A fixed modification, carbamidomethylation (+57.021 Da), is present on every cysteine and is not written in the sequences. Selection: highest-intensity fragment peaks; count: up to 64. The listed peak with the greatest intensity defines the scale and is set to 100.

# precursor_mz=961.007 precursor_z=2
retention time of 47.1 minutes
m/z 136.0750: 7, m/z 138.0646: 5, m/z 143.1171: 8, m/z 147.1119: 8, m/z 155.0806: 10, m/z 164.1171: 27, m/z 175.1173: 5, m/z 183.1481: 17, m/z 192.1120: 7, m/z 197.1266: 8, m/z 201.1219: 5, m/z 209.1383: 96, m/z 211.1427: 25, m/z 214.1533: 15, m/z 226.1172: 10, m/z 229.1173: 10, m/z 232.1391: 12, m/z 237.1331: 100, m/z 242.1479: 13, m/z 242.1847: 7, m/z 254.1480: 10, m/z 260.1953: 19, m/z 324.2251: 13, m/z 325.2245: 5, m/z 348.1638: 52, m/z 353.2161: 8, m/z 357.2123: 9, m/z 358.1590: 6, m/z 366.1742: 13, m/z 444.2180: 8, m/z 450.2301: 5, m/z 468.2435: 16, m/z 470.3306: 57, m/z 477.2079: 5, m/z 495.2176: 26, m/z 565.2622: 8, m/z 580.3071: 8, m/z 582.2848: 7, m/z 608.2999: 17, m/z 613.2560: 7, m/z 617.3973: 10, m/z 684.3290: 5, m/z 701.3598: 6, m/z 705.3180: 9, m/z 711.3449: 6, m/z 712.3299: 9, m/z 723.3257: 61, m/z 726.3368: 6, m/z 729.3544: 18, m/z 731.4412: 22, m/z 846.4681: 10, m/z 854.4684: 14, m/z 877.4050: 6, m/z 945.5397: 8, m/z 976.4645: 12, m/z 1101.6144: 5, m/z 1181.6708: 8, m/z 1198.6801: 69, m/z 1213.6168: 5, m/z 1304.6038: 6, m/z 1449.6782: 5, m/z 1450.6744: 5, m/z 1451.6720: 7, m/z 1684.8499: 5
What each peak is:
| m/z | ion |
|---|---|
| 147.1119 | y1 |
| 260.1953 | y2 |
| 470.3306 | y4 |
| 617.3973 | y5 |
| 731.4412 | y6 |
| 846.4681 | y7 |
| 945.5397 | y8 |
| 1101.6144 | y10 |
| 1198.6801 | y11 |
| 237.1331 | b2 |
| 366.1742 | b3 |
| 495.2176 | b4 |
| 608.2999 | b5 |
| 723.3257 | b6 |
| 877.4050 | b8 |
| 976.4645 | b9 |
| 1304.6038 | b12 |
| 1451.6720 | b13 |
| 726.3368 | b13 2+ |
| 242.1847 | y2-H2O |
| 348.1638 | b3-H2O |
| 477.2079 | b4-H2O |
| 705.3180 | b6-H2O |
| 209.1383 | a2 |
| 580.3071 | a5 |
| 155.0806 | internal PG |
| 183.1481 | internal PL-CO |
| 201.1219 | internal VE-CO |
| 211.1427 | internal PL |
| 229.1173 | internal VE |
| 254.1480 | internal PGV |
| 324.2251 | internal PLL |
| 353.2161 | internal PGVV |
| 358.1590 | internal VEE |
| 468.2435 | internal PGVVD |
| 582.2848 | internal PGVVDN |
Likeliest peptide: HVEELDPGVVDNFPLLK
Posterior probability: 99%
Other possibilities: none close
Monoisotopic mass: 1919.9993 Da; Backbone bonds with an ion: 14 of 16; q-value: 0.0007; Observed mass: 1919.999 Da; Termini: one end was not made by the enzyme; Residues whose order the peaks leave open: H1-V2, P14-L15

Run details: Enzyme used for proteolysis: trypsin. Fragmentation | HCD.